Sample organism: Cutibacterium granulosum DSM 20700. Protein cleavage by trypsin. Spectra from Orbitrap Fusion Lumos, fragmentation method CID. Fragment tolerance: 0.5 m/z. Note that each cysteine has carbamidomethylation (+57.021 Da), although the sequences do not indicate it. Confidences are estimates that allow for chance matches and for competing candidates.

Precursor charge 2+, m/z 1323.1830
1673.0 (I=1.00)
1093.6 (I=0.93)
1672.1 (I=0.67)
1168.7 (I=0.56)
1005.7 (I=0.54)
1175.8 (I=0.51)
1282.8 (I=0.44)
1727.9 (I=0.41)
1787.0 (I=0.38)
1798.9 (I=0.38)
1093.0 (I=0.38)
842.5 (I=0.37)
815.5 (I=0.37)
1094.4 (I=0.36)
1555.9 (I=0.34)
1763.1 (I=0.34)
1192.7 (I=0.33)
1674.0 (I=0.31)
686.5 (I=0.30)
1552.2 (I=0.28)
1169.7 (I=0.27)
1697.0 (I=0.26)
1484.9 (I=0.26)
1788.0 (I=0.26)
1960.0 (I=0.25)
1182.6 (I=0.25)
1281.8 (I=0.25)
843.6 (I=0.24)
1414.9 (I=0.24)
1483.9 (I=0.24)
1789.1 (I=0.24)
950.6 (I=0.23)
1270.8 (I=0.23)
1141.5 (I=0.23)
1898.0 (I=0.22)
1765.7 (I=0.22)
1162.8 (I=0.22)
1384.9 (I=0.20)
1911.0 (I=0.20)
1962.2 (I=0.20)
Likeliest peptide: IYAIPMAVDMQMLYYRPSLLEK
Conf.: 90%
Modified residues: none | Molecular formula: C122H193N27O32S3 | Precursor mass error: +1.8 ppm | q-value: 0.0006 | Observed mass: 2644.351 Da
Peak labels:
- 1672.1: y13
- 1168.7: y9
- 1005.7: y8
- 1787.0: y14
- 1093.0: y18^2
- 842.5: y7
- 686.5: y6
- 1169.7: y9 M+1
- 1788.0: y14 M+1
- 1960.0: b16
- 1281.8: y10
- 843.6: y7 M+1